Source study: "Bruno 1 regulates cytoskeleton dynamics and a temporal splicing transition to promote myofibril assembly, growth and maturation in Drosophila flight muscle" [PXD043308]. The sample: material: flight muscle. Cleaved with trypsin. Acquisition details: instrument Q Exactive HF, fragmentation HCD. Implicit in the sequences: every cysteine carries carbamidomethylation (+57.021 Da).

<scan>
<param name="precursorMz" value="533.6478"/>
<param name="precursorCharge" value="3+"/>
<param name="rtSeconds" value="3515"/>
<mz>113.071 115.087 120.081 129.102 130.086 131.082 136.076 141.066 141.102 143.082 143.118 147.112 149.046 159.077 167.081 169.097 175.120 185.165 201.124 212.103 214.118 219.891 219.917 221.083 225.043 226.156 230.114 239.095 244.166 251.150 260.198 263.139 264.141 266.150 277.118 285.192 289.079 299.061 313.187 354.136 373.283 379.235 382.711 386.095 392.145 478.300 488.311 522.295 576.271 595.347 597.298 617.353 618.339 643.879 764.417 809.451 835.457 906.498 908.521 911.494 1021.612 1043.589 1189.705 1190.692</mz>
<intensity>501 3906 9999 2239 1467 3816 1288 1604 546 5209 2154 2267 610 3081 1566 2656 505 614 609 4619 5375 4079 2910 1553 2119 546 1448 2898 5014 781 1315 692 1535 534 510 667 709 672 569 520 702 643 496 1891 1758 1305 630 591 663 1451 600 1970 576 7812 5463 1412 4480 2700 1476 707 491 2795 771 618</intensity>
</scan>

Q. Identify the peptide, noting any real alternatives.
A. AAAVPPALVVLSHEPK - confident, 99%

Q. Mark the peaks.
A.
ion	m/z
a2	115.087
y1-H2O	129.102
y1-NH3	130.086
b2	143.082
y1	147.112
b3	214.118
y2-H2O	226.156
y2	244.166
int(PPA)	266.150
a4	285.192
b4	313.187
int(PPAL)	379.235
int(PPALV)	478.300
y11²⁺	595.347
y5	597.298
y12²⁺	643.879
y7	809.451
y8	908.521
y9	1021.612
y11	1189.705

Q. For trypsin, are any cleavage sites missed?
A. No site was missed.

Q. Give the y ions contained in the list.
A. y1, y2, y5, y7, y8, y9, y11 and y12.